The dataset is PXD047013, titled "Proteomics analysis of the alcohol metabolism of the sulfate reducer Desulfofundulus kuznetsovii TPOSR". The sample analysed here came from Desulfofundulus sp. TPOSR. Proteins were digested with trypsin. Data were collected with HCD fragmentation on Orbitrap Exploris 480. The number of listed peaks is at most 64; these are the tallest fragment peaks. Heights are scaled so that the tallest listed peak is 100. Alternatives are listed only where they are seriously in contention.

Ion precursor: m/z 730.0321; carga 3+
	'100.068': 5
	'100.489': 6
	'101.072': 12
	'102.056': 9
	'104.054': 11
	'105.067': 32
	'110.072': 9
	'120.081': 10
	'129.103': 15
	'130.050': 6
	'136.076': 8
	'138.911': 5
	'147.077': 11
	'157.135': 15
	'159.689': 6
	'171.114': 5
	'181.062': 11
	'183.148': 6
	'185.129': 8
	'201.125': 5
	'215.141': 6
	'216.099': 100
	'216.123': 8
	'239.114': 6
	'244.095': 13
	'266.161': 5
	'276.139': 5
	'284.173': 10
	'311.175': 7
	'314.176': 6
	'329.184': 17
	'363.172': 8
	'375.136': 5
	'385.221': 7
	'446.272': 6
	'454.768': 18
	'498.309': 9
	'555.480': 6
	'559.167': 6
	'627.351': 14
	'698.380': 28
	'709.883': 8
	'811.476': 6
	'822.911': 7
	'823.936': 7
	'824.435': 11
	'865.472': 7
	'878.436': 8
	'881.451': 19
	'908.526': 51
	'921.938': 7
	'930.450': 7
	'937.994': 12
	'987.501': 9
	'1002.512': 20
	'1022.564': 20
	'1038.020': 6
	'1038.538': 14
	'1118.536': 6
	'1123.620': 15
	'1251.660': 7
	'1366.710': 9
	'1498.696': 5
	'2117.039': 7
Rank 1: SQLSQFMDQTNPLAELTHK
P(correct): 99%
PTMs: none; Calculated monoisotopic mass: 2187.0630 Da; Mass error: +5.2 ppm; Share of listed intensity explained: 64%; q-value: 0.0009; Specificity: one end was not made by the enzyme; Order not shown by the fragments: S1-Q2, S4-Q5, F6-M7, H18-K19
Identified fragments:
216.099	b2+
908.526	y8+
698.380	y6+
1022.564	y9+
454.768	y8++
329.184	b3+
129.103	y1-H2O+
1123.620	y10+
157.135	int. LA-CO
627.351	y5+
244.095	int. DQ
101.072	imm Q
104.054	imm M
284.173	y2+
120.081	imm F
110.072	imm H
498.309	y4+
1366.710	y12+
102.056	imm E
185.129	int. LA
878.436	y15-NH3++
930.450	y16++
311.175	b3-H2O+
1251.660	y11+
385.221	y3+
921.938	y16-NH3++
822.911	y14++
215.141	int. LT
811.476	y7+
314.176	y5++
239.114	int. TH
201.125	int. LS
375.136	int. MDQ
266.161	y2-H2O+